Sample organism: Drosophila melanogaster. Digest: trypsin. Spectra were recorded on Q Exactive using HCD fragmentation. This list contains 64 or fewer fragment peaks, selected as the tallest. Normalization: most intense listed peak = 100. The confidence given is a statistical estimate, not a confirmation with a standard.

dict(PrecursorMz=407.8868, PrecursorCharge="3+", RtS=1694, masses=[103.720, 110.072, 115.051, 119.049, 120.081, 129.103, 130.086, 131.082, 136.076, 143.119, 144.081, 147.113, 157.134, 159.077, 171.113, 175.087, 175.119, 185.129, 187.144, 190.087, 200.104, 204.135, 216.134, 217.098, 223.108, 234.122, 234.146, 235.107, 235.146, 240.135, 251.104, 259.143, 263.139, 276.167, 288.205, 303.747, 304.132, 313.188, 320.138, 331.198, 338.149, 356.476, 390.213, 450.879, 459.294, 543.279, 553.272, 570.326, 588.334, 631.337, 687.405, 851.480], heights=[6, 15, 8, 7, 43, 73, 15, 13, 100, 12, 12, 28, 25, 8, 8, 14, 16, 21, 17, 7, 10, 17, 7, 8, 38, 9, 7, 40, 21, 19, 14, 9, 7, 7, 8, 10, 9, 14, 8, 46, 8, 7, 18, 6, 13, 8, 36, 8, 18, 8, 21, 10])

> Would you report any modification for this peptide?
Nope.

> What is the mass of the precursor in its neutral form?
1220.639 Da. Working: subtract the proton mass 1.00728 from the m/z, then multiply by 3.

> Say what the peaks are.
147.113 [y1] | 234.146 [y2] | 331.198 [y3] | 459.294 [y4] | 588.334 [y5] | 687.405 [y6] | 115.051 [b2] | 129.103 [y1-18] | 130.086 [y1-17] | 216.134 [y2-18] | 313.188 [y3-18] | 570.326 [y5-18] | 136.076 [immonium Y]

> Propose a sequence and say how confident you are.
GGVASYVEKPSK
Confidence in the match: firm

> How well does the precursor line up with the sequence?
Using the theoretical m/z of 407.8873, one obtains an error of -1.3 ppm.